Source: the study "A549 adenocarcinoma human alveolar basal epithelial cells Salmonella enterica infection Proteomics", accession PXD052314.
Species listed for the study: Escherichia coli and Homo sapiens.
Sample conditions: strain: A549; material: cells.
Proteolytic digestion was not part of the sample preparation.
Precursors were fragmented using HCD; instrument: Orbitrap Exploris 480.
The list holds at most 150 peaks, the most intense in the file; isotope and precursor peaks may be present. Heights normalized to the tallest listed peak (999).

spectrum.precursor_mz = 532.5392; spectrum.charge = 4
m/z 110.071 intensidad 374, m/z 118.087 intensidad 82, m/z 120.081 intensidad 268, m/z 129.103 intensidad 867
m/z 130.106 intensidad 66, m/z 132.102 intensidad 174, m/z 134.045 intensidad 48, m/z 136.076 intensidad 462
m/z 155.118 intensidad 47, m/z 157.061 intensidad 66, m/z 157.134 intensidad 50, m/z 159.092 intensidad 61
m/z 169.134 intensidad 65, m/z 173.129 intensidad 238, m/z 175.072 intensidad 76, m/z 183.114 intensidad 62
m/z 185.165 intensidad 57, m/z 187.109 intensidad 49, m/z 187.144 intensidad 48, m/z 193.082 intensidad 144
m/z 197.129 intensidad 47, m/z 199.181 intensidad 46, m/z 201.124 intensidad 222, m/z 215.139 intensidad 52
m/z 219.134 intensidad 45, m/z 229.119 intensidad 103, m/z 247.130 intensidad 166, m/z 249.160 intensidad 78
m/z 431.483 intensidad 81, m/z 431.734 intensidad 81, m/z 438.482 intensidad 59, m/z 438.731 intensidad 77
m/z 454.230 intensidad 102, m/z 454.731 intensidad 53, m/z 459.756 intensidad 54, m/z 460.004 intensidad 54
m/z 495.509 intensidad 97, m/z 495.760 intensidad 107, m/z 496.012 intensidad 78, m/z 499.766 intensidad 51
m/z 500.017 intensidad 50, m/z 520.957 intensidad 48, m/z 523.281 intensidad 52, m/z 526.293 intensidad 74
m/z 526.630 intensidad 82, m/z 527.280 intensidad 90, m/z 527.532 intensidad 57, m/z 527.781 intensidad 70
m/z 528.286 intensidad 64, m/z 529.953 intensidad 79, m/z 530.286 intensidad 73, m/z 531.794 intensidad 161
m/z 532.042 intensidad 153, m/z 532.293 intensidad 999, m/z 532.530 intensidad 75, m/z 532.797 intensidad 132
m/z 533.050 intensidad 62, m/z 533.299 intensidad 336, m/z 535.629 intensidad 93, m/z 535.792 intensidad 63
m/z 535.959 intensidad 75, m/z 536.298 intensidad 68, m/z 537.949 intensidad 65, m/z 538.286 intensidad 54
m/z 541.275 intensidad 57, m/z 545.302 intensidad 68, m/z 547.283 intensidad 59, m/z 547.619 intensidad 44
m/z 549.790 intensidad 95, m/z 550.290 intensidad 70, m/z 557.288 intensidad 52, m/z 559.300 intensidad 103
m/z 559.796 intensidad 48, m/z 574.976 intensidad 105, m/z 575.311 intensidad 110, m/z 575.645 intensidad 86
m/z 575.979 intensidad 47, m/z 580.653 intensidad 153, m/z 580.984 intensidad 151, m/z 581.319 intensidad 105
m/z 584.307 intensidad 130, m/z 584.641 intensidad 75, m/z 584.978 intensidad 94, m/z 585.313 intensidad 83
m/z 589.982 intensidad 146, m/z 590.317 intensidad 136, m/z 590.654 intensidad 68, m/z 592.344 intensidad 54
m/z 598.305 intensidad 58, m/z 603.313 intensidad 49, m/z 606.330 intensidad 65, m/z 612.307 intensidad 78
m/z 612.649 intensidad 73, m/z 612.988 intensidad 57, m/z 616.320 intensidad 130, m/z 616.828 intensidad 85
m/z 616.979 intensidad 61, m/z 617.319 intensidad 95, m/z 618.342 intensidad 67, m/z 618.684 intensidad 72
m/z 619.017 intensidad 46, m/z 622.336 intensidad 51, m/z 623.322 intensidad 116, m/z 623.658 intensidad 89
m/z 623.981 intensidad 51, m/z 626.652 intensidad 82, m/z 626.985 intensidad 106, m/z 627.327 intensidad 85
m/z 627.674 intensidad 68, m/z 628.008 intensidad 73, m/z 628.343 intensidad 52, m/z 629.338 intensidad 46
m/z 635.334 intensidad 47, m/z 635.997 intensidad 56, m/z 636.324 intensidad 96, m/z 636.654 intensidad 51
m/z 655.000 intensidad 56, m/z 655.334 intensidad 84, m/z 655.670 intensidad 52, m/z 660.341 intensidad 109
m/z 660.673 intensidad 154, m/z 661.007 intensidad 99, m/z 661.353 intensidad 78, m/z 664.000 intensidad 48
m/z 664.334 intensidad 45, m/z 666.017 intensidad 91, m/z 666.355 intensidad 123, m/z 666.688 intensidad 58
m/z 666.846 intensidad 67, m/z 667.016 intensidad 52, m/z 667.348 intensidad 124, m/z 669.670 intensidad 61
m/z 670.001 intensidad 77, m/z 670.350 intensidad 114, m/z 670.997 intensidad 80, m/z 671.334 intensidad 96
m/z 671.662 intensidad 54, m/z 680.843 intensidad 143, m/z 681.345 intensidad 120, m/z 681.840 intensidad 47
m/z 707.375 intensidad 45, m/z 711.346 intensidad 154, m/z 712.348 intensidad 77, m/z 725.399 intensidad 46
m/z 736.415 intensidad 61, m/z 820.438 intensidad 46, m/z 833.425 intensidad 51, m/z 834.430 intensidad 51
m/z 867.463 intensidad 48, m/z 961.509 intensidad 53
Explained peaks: 110.071 [imm(H)], 120.081 [imm(F)], 132.102 [y1], 136.076 [imm(Y)], 229.119 [y2-H2O], 247.130 [y2], 523.281 [y4], 535.629 [b13^3], 535.959 [b13^3 iso1], 536.298 [b13^3 iso2], 541.275 [b9-NH3^2], 549.790 [b9^2], 550.290 [b9^2 iso1], 557.288 [KQHY internal], 589.982 [b14^3], 590.317 [b14^3 iso1], 590.654 [b14^3 iso2], 606.330 [b10^2], 627.674 [b15^3], 628.008 [b15^3 iso1], 628.343 [b15^3 iso2], 660.341 [y5], 666.017 [b16^3], 666.355 [b16^3 iso1], 666.688 [b16^3 iso2], 725.399 [b12-H2O^2], 961.509 [b8]
Rank 1: KFLRASEEHLKQHYIDL, 99%
Modified residues: none
Formula: C97H151N27O27
Monoisotopic mass: 2126.1273 Da
Bonds covered: 8 of 16
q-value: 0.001
Protein match: Nucleoside diphosphate kinase B (NME2, P22392)
Taxon: Homo sapiens
Observed mass: 2126.128 Da